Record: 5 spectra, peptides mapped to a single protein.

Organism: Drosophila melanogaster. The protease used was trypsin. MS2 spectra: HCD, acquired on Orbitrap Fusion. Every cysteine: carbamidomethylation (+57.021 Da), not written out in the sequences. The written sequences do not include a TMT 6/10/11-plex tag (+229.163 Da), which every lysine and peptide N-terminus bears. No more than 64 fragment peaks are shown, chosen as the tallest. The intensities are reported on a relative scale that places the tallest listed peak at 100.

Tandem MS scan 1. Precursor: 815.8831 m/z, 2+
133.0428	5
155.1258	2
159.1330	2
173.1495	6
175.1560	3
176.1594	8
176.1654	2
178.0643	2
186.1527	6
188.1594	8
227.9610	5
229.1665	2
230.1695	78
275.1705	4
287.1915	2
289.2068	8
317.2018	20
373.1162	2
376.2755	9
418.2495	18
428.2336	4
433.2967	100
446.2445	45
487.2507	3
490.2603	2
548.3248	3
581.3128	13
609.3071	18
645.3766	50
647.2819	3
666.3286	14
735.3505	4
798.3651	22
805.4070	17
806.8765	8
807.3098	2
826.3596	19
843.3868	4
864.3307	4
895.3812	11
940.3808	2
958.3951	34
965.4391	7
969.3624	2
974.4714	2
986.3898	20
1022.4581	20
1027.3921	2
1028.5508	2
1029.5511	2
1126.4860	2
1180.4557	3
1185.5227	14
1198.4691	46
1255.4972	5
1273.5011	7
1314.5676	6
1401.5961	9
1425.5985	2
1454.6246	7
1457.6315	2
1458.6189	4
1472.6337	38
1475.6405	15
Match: SEYGCCPDGK
Confidence in the match: very strong
Peak annotations: [(376.2755, "y1+"), (433.2967, "y2+"), (548.3248, "y3+"), (645.3766, "y4+"), (805.4070, "y5+"), (965.4391, "y6+"), (1022.4581, "y7+"), (1185.5227, "y8+"), (1314.5676, "y9+"), (317.2018, "b1+"), (446.2445, "b2+"), (609.3071, "b3+"), (666.3286, "b4+"), (826.3596, "b5+"), (986.3898, "b6+"), (1198.4691, "b8+"), (1255.4972, "b9+"), (428.2336, "b2-H2O+"), (1180.4557, "b8-H2O+"), (289.2068, "a1+"), (418.2495, "a2+"), (581.3128, "a3+"), (798.3651, "a5+"), (958.3951, "a6+"), (806.8765, "p-H2O++"), (373.1162, "internal-CPD"), (133.0428, "Imm-C(cam)"), (230.1695, "intact tag")]

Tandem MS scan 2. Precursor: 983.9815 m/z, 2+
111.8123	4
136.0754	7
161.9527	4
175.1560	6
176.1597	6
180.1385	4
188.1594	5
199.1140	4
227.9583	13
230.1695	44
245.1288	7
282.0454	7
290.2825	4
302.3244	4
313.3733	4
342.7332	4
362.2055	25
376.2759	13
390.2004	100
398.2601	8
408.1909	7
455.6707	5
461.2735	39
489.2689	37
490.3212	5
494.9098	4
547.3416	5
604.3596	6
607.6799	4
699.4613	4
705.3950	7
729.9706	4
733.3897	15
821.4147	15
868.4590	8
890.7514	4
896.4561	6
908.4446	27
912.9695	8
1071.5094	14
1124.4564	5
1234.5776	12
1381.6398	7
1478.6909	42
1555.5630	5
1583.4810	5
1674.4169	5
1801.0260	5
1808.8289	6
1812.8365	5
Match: CVPFYYSGCGGNK
Confidence in the match: very strong
Peak annotations: [(376.2759, "y1+"), (490.3212, "y2+"), (547.3416, "y3+"), (604.3596, "y4+"), (821.4147, "y6+"), (908.4446, "y7+"), (1071.5094, "y8+"), (1234.5776, "y9+"), (1381.6398, "y10+"), (1478.6909, "y11+"), (390.2004, "b1+"), (489.2689, "b2+"), (733.3897, "b4+"), (896.4561, "b5+"), (362.2055, "a1+"), (461.2735, "a2+"), (705.3950, "a4+"), (868.4590, "a5+"), (245.1288, "internal-PF"), (408.1909, "internal-PFY"), (136.0754, "Imm-Y"), (230.1695, "intact tag")]

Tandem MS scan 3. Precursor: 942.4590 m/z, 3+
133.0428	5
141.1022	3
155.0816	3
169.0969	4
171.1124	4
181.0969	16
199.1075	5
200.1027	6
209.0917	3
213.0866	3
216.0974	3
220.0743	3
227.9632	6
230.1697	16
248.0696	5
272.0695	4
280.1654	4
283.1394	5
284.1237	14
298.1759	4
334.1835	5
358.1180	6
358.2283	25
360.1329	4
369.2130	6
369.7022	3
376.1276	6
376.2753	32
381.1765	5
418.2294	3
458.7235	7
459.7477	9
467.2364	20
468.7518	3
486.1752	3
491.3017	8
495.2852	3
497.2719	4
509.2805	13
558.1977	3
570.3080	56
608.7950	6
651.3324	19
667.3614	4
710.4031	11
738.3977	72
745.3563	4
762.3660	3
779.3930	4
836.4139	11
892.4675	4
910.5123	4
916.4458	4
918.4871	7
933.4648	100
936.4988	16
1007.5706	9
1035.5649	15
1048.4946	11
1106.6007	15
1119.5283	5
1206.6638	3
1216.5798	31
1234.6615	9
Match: QPDPAPTVAQCSQPADPGQCDK
Confidence in the match: very strong
Peak annotations: [(376.2753, "y1+"), (491.3017, "y2+"), (651.3324, "y3+"), (779.3930, "y4+"), (836.4139, "y5+"), (933.4648, "y6+"), (467.2364, "y6++"), (1048.4946, "y7+"), (1119.5283, "y8+"), (1216.5798, "y9+"), (608.7950, "y9++"), (358.2283, "b1+"), (570.3080, "b3+"), (667.3614, "b4+"), (738.3977, "b5+"), (936.4988, "b7+"), (1035.5649, "b8+"), (1106.6007, "b9+"), (1234.6615, "b10+"), (762.3660, "y4-NH3+"), (916.4458, "y6-NH3+"), (458.7235, "y6-NH3++"), (918.4871, "b7-H2O+"), (710.4031, "a5+"), (1007.5706, "a8+"), (1206.6638, "a10+"), (141.1022, "internal-PA-CO"), (155.0816, "internal-PG"), (169.0969, "internal-PA"), (171.1124, "internal-VA"), (181.0969, "internal-PT-H2O"), (199.1075, "internal-PT"), (200.1027, "internal-AQ"), (213.0866, "internal-PD"), (216.0974, "internal-SQ"), (220.0743, "internal-CS-CO"), (248.0696, "internal-CS"), (280.1654, "internal-PTV-H2O"), (283.1394, "internal-PGQ"), (284.1237, "internal-DPA"), (298.1759, "internal-PTV"), (358.1180, "internal-QCS-H2O"), (360.1329, "internal-AQC"), (369.2130, "internal-APTV"), (376.1276, "internal-QCS"), (381.1765, "internal-PDPA"), (497.2719, "internal-PTVAQ"), (558.1977, "internal-PGQCD"), (133.0428, "Imm-C(cam)"), (230.1697, "intact tag")]

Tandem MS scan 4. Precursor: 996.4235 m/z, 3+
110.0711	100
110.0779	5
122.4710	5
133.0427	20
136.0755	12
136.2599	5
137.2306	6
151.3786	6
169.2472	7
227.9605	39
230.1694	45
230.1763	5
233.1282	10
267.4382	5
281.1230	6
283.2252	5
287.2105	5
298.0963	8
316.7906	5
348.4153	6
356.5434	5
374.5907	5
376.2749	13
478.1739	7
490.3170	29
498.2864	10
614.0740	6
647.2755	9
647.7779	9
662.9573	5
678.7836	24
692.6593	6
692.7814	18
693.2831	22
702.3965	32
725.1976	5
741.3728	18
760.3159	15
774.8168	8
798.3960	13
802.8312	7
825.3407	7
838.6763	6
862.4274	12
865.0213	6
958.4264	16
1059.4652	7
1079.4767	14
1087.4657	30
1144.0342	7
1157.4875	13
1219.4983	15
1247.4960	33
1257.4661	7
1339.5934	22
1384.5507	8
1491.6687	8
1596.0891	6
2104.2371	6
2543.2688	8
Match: GPNNEGCECHYTPYGCCPDNK
Confidence in the match: very strong
Peak annotations: [(376.2749, "y1+"), (490.3170, "y2+"), (702.3965, "y4+"), (862.4274, "y5+"), (1079.4767, "y7+"), (1339.5934, "y9+"), (498.2864, "b3+"), (741.3728, "b5+"), (798.3960, "b6+"), (958.4264, "b7+"), (1087.4657, "b8+"), (1247.4960, "b9+"), (1384.5507, "b10+"), (692.7814, "b10++"), (1059.4652, "a8+"), (1219.4983, "a9+"), (298.0963, "internal-CH"), (478.1739, "internal-PYGC"), (110.0711, "Imm-H"), (133.0427, "Imm-C(cam)"), (136.0755, "Imm-Y"), (230.1694, "intact tag"), (693.2831, "b10++ 13C")]

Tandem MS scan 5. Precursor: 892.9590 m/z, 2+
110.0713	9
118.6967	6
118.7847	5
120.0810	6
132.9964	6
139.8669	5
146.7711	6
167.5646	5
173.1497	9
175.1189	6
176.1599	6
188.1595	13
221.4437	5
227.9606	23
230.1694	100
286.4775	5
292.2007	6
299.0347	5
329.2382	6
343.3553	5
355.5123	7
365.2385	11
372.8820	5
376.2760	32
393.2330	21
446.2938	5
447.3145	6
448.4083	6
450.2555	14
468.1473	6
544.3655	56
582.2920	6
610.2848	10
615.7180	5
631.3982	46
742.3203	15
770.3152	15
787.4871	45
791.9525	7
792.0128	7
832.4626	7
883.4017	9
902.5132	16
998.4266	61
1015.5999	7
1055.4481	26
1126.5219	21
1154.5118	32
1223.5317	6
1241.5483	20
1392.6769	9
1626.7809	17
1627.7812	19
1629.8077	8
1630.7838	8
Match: YGCCLDGVSPAK
Confidence in the match: very strong
Peak annotations: [(376.2760, "y1+"), (447.3145, "y2+"), (544.3655, "y3+"), (631.3982, "y4+"), (787.4871, "y6+"), (902.5132, "y7+"), (1015.5999, "y8+"), (1392.6769, "y11+"), (393.2330, "b1+"), (450.2555, "b2+"), (610.2848, "b3+"), (770.3152, "b4+"), (883.4017, "b5+"), (998.4266, "b6+"), (1055.4481, "b7+"), (1154.5118, "b8+"), (1241.5483, "b9+"), (1223.5317, "b9-H2O+"), (365.2385, "a1+"), (582.2920, "a3+"), (742.3203, "a4+"), (1126.5219, "a8+"), (230.1694, "intact tag")]

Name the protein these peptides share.
Papilin (Ppn, Q868Z9).